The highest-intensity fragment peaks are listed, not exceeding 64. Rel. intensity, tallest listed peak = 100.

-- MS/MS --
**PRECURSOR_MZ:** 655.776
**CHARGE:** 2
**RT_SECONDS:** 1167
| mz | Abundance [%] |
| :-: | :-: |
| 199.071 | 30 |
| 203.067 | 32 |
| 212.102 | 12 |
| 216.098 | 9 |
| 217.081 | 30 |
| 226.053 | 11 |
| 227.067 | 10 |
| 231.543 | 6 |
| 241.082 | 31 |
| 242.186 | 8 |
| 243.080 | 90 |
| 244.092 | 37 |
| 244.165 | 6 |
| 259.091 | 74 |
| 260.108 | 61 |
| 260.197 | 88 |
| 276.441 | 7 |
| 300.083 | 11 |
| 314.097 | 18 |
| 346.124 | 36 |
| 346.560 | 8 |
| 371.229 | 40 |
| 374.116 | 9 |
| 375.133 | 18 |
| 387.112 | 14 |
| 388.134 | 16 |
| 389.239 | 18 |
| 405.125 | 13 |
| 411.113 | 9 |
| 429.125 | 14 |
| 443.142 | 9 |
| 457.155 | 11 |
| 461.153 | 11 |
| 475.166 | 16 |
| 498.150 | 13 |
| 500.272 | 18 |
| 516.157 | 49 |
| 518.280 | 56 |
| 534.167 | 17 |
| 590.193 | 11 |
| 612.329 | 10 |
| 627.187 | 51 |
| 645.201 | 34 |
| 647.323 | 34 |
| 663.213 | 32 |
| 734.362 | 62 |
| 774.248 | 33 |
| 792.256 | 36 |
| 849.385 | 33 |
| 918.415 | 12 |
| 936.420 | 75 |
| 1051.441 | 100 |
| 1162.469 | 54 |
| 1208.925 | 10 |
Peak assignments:
y2 +IK: 260.197
y3 +E: 389.239
y4 +E: 518.280
y5 +E: 647.323
y6 +S: 734.362
y7 +D: 849.385
y8 +S: 936.420
y9 +D: 1051.441
b2 +MQ: 260.108
b3 +D: 375.133
y2-H2O: 242.186
y3-H2O: 371.229
y4-H2O: 500.272
y8-H2O: 918.415
y10-NH3: 1162.469
b2-NH3: 243.080
SE-H2O internal: 199.071
DS internal: 203.067
QD-CO internal: 216.098
SE internal: 217.081
EE-H2O internal: 241.082
QD internal: 244.092
EE internal: 259.091
SEE internal: 346.124
EEE internal: 388.134
DSDS internal: 405.125
DSEE internal: 461.153
SEEE internal: 475.166
Peptide call: MQDSDSEEEIK - confident
Modifications: none; Calculated mass: 1309.5344 Da; Cleavages seen: 8 of 10; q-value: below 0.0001; Protein match: Calmodulin (LMXM_09_0910, E9AMU3); Position in protein: 77-87

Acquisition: Sample: Leishmania mexicana MHOM/GT/2001/U1103. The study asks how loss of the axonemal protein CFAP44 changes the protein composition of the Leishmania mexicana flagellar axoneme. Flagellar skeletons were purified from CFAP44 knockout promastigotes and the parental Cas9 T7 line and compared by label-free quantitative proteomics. Promastigotes extracted with 1% octylglucoside, then 1M NaCl; flagellar skeletons purified by sucrose gradient centrifugation; FASP tryptic digestion; LC-MS/MS on Q Exactive; label-free quantitation (SINQ). Sample conditions: strain: MHOM/GT/2001/U1103 Cas9 T7; material: flagellar skeletons (axonemes) of promastigotes; genotype: parental (Cas9 T7); extract: detergent- and salt-insoluble flagellar skeleton fraction. The proteins had been digested by trypsin. Instrument: Q Exactive, HCD.